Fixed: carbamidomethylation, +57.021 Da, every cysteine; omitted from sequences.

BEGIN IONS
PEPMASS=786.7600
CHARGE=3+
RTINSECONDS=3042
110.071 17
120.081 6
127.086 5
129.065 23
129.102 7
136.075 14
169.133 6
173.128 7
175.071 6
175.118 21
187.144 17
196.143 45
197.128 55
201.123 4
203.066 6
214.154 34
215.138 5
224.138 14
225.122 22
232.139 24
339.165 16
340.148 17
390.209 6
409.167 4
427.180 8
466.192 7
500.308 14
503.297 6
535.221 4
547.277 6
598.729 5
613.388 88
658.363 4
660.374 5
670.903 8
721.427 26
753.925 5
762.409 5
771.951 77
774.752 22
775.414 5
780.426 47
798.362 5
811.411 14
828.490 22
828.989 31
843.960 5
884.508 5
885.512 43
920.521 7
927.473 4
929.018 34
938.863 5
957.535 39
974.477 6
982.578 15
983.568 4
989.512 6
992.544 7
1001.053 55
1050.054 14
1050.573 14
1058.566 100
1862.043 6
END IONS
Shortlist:
1. QIDSGSNLTTDLIVQRIITNR picked at isotope +1 (fairly confident)
PTMs: none | Bonds covered: 14 of 20 | Species: Homo sapiens | Observed mass: 2357.258 Da (M+1 peak)
Annotation: 175.118 = y1 | 390.209 = y3 | 503.297 = y4 | 500.308 = y8^2 | 613.388 = y10^2 | 670.903 = y11^2 | 721.427 = y12^2 | 771.951 = y13^2 | 828.490 = y14^2 | 885.512 = y15^2 | 929.018 = y16^2 | 957.535 = y17^2 | 1001.053 = y18^2 | 1058.566 = y19^2 | 982.578 = y8-NH3 | 920.521 = y16-NH3^2 | 992.544 = y18-NH3^2 | 1050.054 = y19-NH3^2 | 224.138 = b2-H2O | 225.122 = b2-NH3 | 339.165 = b3-H2O | 340.148 = b3-NH3 | 427.180 = b4-NH3 | 798.362 = b8-NH3 | 214.154 = a2 | 780.426 = p-H2O^3 | 175.071 = int DS-CO | 187.144 = int LT-CO | 197.128 = int LT-H2O | 203.066 = int DS | 215.138 = int LT | 828.989 = y14^2 M+1

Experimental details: The sample was prepared from Homo sapiens. The digestion used trypsin. Dissociation method: HCD.